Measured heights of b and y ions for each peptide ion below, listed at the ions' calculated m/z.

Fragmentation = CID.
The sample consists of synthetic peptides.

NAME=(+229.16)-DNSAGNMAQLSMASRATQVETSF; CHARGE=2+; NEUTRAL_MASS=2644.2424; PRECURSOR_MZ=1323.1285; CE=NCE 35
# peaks
(459.2401, 5.3) b2,
(546.2721, 9.6) b3,
(582.2770, 2.1) y5,
(598.7990, 4.3) y11^2,
(617.3092, 6.4) b4,
(674.3307, 7.4) b5,
(707.8352, 3.2) y13^2,
(710.3356, 2.1) y6,
(764.3772, 2.1) y14^2,
(788.3736, 33.0) b6,
(811.3832, 4.3) y7,
(828.4065, 2.1) y15^2,
(863.9250, 2.1) y16^2,
(882.4203, 8.5) y8,
(917.9405, 4.3) b16^2,
(919.4141, 26.6) b7,
(929.4453, 1.1) y17^2,
(968.4644, 14.9) b17^2,
(986.4668, 3.2) y18^2,
(990.4512, 20.2) b8,
(1014.9775, 6.4) y19^2,
(1032.4937, 64.9) b18^2,
(1038.5215, 10.6) y9,
(1050.4961, 3.2) y20^2,
(1082.0278, 59.6) b19^2,
(1094.0121, 12.8) y21^2,
(1118.5098, 39.4) b9,
(1125.5535, 11.7) y10,
(1146.5492, 100.0) b20^2,
(1151.0336, 45.8) y22^2,
(1196.5906, 46.8) y11,
(1231.5939, 66.0) b10,
(1240.5890, 46.8) b22^2,
(1327.6311, 1.1) y12,
(1414.6631, 28.7) y13,
(1449.6664, 6.4) b12,
(1520.7035, 12.8) b13,
(1527.7472, 19.2) y14,
(1607.7355, 6.4) b14,
(1655.8058, 16.0) y15,
(1726.8429, 23.4) y16,
(1763.8367, 6.4) b15,
(1834.8738, 4.3) b16,
(1857.8833, 5.3) y17,
(1935.9214, 2.1) b17,
(1971.9263, 4.3) y18
$$$$

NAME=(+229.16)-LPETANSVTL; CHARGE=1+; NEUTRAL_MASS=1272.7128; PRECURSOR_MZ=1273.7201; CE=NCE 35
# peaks
(569.3496, 18.0) b3,
(670.3973, 15.0) b4,
(741.4344, 22.0) b5,
(855.4774, 32.0) b6,
(931.4731, 52.0) y9,
(942.5094, 60.0) b7,
(1041.5778, 100.0) b8,
(1142.6255, 64.0) b9
$$$$

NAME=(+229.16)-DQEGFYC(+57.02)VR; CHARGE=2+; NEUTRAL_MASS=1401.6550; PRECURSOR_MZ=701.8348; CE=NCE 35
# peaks
(274.1874, 5.0) y2,
(345.1971, 62.0) b1,
(434.2180, 7.0) y3,
(473.2557, 24.0) b2,
(597.2814, 14.0) y4,
(602.2983, 65.0) b3,
(659.3198, 37.0) b4,
(744.3497, 8.0) y5,
(801.3712, 100.0) y6,
(806.3882, 89.0) b5,
(930.4138, 24.0) y7,
(969.4515, 57.0) b6,
(1058.4724, 78.0) y8,
(1129.4822, 36.0) b7,
(1228.5505, 25.0) b8
$$$$

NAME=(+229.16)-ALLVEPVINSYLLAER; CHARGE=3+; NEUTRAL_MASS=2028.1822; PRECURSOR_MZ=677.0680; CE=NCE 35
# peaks
(244.6450, 2.0) y4^2,
(301.2073, 3.1) b1,
(304.1616, 14.3) y2,
(375.1987, 50.0) y3,
(382.7187, 1.0) y6^2,
(414.2914, 3.1) b2,
(483.2562, 4.1) y8^2,
(488.2827, 35.7) y4,
(527.3754, 9.2) b3,
(539.7982, 16.3) y9^2,
(601.3668, 28.6) y5,
(626.4438, 32.6) b4,
(637.8588, 100.0) y11^2,
(702.3801, 10.2) y12^2,
(751.9143, 4.1) y13^2,
(755.4865, 73.5) b5,
(764.4301, 19.4) y6,
(808.4564, 1.0) y14^2,
(851.4622, 24.5) y7,
(852.5392, 7.1) b6,
(864.9984, 16.3) y15^2,
(951.6076, 30.6) b7,
(965.5051, 26.5) y8,
(1064.6917, 7.1) b8,
(1078.5891, 8.2) y9,
(1177.6576, 3.1) y10,
(1178.7346, 2.0) b9,
(1274.7103, 5.1) y11
$$$$

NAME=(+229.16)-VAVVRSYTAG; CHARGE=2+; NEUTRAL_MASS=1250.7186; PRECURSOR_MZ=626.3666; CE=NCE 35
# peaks
(248.1241, 4.5) y3,
(329.2386, 22.4) b1,
(377.7605, 19.4) b5^2,
(400.2757, 19.4) b2,
(421.2765, 11.9) b6^2,
(426.7323, 1.5) y8^2,
(462.2509, 3.0) y9^2,
(498.2195, 3.0) y5,
(499.3441, 32.8) b3,
(502.8082, 10.4) b7^2,
(553.3320, 34.3) b8^2,
(588.8505, 38.8) b9^2,
(598.4125, 37.3) b4,
(654.3206, 9.0) y6,
(753.3890, 22.4) y7,
(754.5137, 4.5) b5,
(852.4574, 26.9) y8,
(923.4945, 100.0) y9,
(1004.6090, 4.5) b7,
(1105.6567, 3.0) b8
$$$$

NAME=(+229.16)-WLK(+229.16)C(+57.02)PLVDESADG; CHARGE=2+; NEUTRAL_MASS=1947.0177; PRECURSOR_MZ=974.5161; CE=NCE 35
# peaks
(416.2495, 4.0) b1,
(529.3336, 3.0) b2,
(628.8831, 18.0) b6^2,
(678.4173, 27.0) b7^2,
(710.3530, 1.0) y11^2,
(735.9308, 86.0) b8^2,
(800.4521, 34.0) b9^2,
(805.3574, 2.0) y8,
(843.9681, 23.0) b10^2,
(879.4866, 18.0) b11^2,
(886.5915, 10.0) b3,
(902.4102, 7.0) y9,
(937.0001, 100.0) b12^2,
(1046.6221, 6.0) b4,
(1062.4408, 2.0) y10,
(1256.7589, 4.0) b6,
(1355.8274, 3.0) b7,
(1419.6987, 3.0) y11,
(1470.8544, 2.0) b8,
(1532.7827, 3.0) y12
$$$$

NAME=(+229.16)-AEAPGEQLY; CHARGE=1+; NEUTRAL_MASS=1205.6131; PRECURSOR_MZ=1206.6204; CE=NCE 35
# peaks
(430.2499, 37.0) b2,
(501.2870, 55.0) b3,
(598.3398, 3.0) b4,
(655.3613, 9.0) b5,
(706.3406, 51.0) y6,
(777.3777, 16.0) y7,
(784.4039, 54.0) b6,
(906.4203, 2.0) y8,
(912.4624, 86.0) b7,
(1025.5465, 100.0) b8
$$$$

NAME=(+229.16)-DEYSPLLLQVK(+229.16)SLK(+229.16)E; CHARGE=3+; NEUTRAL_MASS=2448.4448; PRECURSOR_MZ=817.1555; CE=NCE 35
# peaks
(345.1971, 35.6) b1,
(353.2209, 2.2) y4^2,
(474.2397, 40.0) b2,
(505.3183, 37.8) y2,
(531.8498, 22.2) y5^2,
(618.4024, 24.4) y3,
(637.3031, 48.9) b3,
(645.4133, 48.9) y7^2,
(701.9553, 44.4) y8^2,
(705.4344, 80.0) y4,
(724.3351, 71.1) b4,
(758.4974, 86.7) y9^2,
(821.3879, 2.2) b5,
(863.5658, 93.3) y11^2,
(873.0161, 100.0) b11^2,
(907.0818, 42.2) y12^2,
(916.5321, 42.2) b12^2,
(934.4719, 75.6) b6,
(973.0742, 44.4) b13^2,
(988.6135, 73.4) y13^2,
(1047.5560, 64.5) b7,
(1053.1348, 62.2) y14^2,
(1062.6923, 68.9) y5,
(1151.7031, 2.2) b14^2,
(1160.6400, 37.8) b8,
(1161.7607, 55.6) y6,
(1288.6986, 22.2) b9,
(1289.8193, 31.1) y7,
(1387.7671, 13.3) b10,
(1402.9033, 15.6) y8,
(1515.9874, 4.4) y9,
(1726.1243, 2.2) y11
$$$$

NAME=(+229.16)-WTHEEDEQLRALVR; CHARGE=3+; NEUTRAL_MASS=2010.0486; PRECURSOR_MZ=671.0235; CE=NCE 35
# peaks
(229.6579, 14.0) y4^2,
(274.1874, 3.0) y2,
(307.7085, 1.0) y5^2,
(327.6817, 7.0) b3^2,
(364.2505, 5.0) y6^2,
(387.2714, 6.0) y3,
(392.2030, 11.0) b4^2,
(416.2495, 12.0) b1,
(428.2798, 33.0) y7^2,
(456.7243, 8.0) b5^2,
(458.3085, 20.0) y4,
(492.8011, 100.0) y8^2,
(514.2377, 17.0) b6^2,
(517.2972, 13.0) b2,
(550.3146, 42.0) y9^2,
(578.7590, 10.0) b7^2,
(614.4097, 25.0) y5,
(642.7883, 9.0) b8^2,
(654.3561, 19.0) b3,
(679.3572, 5.0) y11^2,
(699.3304, 5.0) b9^2,
(727.4937, 2.0) y6,
(747.8866, 15.0) y12^2,
(777.3809, 15.0) b10^2,
(783.3987, 25.0) b4,
(798.4105, 48.0) y13^2,
(812.8995, 13.0) b11^2,
(855.5523, 15.0) y7,
(869.4415, 54.0) b12^2,
(912.4413, 18.0) b5,
(918.9757, 54.0) b13^2,
(984.5949, 9.0) y8,
(1027.4683, 59.0) b6,
(1099.6218, 1.0) y9,
(1156.5109, 7.0) b7,
(1284.5695, 1.0) b8
$$$$